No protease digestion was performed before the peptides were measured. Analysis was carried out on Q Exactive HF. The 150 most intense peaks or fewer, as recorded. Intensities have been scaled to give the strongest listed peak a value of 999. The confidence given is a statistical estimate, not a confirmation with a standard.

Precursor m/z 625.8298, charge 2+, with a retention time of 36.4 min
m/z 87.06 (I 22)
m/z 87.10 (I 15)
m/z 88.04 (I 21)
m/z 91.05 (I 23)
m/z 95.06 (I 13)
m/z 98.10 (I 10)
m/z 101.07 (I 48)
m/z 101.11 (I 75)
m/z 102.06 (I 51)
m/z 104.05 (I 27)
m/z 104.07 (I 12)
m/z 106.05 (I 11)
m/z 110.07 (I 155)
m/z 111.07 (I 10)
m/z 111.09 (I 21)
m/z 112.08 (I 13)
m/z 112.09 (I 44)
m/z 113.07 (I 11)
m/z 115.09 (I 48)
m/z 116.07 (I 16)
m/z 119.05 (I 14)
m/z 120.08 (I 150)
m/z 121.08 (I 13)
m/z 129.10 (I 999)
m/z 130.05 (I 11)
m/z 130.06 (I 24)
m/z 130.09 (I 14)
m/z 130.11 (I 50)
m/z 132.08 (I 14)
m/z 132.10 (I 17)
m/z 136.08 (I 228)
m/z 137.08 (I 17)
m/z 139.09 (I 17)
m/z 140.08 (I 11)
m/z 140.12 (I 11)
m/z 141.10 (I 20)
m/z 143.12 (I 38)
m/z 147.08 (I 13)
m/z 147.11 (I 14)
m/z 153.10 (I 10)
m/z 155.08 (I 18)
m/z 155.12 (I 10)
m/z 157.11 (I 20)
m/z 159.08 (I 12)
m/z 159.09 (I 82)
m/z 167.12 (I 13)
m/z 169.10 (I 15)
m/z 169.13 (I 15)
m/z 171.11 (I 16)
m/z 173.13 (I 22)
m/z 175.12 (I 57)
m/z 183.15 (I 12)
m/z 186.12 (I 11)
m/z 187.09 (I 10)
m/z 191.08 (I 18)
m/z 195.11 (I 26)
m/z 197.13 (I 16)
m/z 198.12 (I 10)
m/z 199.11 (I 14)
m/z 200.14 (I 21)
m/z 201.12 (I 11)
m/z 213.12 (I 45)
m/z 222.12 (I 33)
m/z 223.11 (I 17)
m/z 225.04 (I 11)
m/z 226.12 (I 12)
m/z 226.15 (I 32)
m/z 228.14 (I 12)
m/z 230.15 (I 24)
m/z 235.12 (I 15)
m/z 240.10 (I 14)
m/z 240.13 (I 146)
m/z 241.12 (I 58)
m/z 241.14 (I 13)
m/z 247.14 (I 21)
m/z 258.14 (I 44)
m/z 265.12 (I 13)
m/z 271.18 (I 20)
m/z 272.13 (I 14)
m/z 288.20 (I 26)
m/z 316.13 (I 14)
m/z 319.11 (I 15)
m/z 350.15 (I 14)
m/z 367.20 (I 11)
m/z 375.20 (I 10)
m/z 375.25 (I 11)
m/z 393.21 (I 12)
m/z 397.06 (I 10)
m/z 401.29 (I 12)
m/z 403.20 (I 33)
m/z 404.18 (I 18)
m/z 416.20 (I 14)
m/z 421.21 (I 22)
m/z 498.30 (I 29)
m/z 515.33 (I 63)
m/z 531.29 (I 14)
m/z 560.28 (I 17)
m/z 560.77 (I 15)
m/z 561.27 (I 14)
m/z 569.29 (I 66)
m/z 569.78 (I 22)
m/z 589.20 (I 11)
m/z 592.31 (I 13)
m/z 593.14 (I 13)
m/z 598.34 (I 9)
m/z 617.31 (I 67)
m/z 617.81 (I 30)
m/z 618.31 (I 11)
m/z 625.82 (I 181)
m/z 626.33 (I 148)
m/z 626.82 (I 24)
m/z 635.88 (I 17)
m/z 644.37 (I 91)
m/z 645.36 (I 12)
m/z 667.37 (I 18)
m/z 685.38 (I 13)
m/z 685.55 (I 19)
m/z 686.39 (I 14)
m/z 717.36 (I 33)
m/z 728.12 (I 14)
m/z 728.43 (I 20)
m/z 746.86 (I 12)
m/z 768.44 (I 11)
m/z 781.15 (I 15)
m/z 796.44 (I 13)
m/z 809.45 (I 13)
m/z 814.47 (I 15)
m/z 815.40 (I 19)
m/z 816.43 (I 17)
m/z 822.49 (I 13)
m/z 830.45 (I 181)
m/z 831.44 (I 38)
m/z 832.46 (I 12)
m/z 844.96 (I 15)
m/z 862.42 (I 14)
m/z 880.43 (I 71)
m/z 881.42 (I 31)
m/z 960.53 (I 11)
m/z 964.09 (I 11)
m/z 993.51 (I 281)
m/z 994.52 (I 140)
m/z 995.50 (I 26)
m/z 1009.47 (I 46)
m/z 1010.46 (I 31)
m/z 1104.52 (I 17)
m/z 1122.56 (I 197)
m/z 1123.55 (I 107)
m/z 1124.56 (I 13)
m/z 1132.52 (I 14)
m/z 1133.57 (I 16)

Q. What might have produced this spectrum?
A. KEYWENLRI, 99%

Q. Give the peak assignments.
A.
| m/z | ion |
|---|---|
| 87.06 | Imm-N |
| 101.11 | a1 |
| 102.06 | Imm-E |
| 112.09 | Imm-R-NH3 |
| 132.10 | y1 |
| 136.08 | Imm-Y |
| 137.08 | Imm-Y iso1 |
| 159.09 | Imm-W |
| 230.15 | a2 |
| 240.13 | b2-H2O |
| 241.12 | b2-NH3 |
| 241.14 | b2-H2O iso1 |
| 258.14 | b2 |
| 271.18 | y2-NH3 |
| 288.20 | y2 |
| 393.21 | a3 |
| 401.29 | y3 |
| 403.20 | b3-H2O |
| 404.18 | b3-NH3 |
| 421.21 | b3 |
| 498.30 | y4-NH3 |
| 515.33 | y4 |
| 560.28 | b8^2+ |
| 617.31 | precursor-NH3^2+ |
| 617.81 | precursor-NH3^2+ iso1 |
| 618.31 | precursor-NH3^2+ iso2 |
| 625.82 | precursor^2+ |
| 626.33 | precursor^2+ iso1 |
| 644.37 | y5 |
| 830.45 | y6 |
| 993.51 | y7 |
| 994.52 | y7 iso1 |
| 1122.56 | y8 |
| 1123.55 | y8 iso1 |
| 1124.56 | y8 iso2 |

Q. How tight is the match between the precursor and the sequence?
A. The theoretical m/z is 625.8300, which gives an error of -0.4 ppm.